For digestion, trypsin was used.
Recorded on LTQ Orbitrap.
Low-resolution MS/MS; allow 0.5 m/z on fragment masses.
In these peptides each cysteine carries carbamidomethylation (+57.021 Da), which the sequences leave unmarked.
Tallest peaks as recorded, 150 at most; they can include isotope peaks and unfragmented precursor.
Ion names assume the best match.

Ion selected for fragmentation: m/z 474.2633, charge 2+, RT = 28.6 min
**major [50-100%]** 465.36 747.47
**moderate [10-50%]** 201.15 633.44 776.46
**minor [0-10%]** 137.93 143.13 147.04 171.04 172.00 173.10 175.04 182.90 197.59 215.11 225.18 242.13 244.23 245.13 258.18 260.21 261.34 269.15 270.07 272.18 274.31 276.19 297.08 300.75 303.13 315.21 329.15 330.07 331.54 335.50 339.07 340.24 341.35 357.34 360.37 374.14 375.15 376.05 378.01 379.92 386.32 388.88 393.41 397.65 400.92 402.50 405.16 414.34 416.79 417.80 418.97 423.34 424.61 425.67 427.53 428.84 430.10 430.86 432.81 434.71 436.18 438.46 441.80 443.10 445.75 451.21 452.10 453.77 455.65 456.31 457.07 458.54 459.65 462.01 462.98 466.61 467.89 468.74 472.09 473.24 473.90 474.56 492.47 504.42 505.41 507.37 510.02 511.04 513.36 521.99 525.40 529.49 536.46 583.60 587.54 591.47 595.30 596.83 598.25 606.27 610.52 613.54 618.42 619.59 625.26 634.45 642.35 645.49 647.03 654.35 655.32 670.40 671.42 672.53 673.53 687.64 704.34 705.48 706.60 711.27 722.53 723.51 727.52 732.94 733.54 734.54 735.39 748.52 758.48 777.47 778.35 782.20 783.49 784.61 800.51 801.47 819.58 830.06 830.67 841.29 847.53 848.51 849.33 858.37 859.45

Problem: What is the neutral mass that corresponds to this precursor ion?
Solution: First m/z − 1.00728, then × 2: 946.512 Da.

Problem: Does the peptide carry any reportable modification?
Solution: Negative.

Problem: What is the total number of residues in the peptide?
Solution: 8 residues long.

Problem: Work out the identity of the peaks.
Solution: y3 at 423.34, y5 at 633.44, y6 at 747.47, y6^2+ at 374.14, y7 at 848.51, b2 at 201.15, b3 at 315.21, b5 at 525.40, b7 at 801.47, a2 at 173.10, precursor-H2O^2+ at 465.36, y5 isotope at 634.45, y6 isotope at 748.52, y7 isotope at 849.33

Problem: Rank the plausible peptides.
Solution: VTNPLFEK
Estimated probability: 99%

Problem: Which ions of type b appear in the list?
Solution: b2, b3, b5 and b7.